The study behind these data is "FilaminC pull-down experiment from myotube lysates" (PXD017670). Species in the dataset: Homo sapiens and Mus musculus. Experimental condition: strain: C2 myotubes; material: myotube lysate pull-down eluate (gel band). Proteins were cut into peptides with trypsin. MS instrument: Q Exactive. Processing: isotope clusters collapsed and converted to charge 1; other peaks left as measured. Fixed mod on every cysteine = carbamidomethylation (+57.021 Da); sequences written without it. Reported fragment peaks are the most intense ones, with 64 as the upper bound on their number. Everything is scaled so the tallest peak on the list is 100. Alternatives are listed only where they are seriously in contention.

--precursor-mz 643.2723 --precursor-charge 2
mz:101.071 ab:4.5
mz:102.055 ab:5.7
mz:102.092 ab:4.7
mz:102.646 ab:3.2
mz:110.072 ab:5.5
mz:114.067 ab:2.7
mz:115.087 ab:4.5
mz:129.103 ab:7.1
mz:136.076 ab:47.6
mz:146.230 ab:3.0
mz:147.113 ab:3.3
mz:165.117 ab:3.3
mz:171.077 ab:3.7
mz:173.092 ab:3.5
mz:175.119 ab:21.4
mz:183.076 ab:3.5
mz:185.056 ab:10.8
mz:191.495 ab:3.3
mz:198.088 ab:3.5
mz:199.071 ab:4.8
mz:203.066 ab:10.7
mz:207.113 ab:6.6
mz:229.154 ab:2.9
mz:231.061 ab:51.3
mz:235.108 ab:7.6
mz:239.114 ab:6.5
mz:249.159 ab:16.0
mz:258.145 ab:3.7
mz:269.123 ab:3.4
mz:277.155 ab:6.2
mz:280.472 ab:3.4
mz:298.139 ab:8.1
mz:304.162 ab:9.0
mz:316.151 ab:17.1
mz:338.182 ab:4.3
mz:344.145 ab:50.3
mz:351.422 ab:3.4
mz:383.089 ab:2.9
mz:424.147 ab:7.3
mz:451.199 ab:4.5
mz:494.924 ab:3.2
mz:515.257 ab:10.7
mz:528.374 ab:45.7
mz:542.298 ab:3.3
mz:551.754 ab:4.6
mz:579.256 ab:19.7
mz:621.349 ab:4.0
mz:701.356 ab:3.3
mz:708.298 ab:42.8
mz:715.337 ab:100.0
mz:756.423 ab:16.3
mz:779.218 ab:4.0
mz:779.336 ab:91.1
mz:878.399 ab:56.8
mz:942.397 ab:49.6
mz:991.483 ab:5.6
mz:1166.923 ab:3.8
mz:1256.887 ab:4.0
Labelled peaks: 101.071 = imm. Q, 102.055 = imm. E, 136.076 = imm. Y, 175.119 = y1, 203.066 = a2, 207.113 = internal-YA-CO, 231.061 = b2, 235.108 = internal-YA, 249.159 = internal-LY-CO, 277.155 = internal-LY, 304.162 = y2, 316.151 = a3, 344.145 = b3, 451.199 = y3, 515.257 = y4-CH4SO, 579.256 = y4, 708.298 = y5, 715.337 = y6-CH4SO, 779.336 = y6, 878.399 = y7-CH4SO, 942.397 = y7, 991.483 = y8-CH4SO
Ranked matches:
* DDLYAEQM(+15.99)ER (very high)
Calculated monoisotopic mass: 1284.5292 Da
Cleavages seen: 8 of 9
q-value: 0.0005